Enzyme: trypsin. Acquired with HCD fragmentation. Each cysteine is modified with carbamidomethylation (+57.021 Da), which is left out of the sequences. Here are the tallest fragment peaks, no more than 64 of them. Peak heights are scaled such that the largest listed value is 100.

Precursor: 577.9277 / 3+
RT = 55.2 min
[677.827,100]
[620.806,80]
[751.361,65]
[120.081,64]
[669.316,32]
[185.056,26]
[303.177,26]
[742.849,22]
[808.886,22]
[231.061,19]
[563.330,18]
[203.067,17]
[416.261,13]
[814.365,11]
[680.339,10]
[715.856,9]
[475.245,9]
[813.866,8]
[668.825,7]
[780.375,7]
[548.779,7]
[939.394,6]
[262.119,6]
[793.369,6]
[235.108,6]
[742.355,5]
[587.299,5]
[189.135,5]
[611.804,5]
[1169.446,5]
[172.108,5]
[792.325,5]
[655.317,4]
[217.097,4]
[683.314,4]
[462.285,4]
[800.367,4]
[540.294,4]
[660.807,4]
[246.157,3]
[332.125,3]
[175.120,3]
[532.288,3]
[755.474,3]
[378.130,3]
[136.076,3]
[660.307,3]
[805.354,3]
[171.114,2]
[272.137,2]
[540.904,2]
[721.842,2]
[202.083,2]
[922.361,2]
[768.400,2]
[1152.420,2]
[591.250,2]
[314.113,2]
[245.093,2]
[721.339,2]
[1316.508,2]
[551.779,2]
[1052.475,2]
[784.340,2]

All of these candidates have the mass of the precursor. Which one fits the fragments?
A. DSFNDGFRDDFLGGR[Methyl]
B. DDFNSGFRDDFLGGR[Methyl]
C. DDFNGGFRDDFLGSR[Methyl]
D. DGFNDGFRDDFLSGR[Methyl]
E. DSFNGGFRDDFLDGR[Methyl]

Pick B, DDFNSGFRDDFLGGR[Methyl]. Matches (b and y ions) = 13 for A, 15 for B, 7 for C, 4 for D and 4 for E.

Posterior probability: 99%
Matched peaks: 120.081 Imm-F | 171.114 internal LG | 172.108 y1-NH3 | 189.135 y1 | 202.083 internal NS | 203.067 a2 | 231.061 b2 | 246.157 y2 | 262.119 internal FN | 272.137 internal RD | 303.177 y3 | 378.130 b3 | 416.261 y4 | 475.245 y8++ | 548.779 y9++ | 563.330 y5 | 611.804 y11-H2O++ | 620.806 y11++ | 668.825 y12-H2O++ | 669.316 y12-NH3++ | 677.827 y12++ | 742.355 y13-H2O++ | 742.849 y13-NH3++ | 751.361 y13++ | 800.367 y14-NH3++ | 922.361 b8-NH3 | 939.394 b8 | 1152.420 b10-NH3 | 1169.446 b10 | 1316.508 b11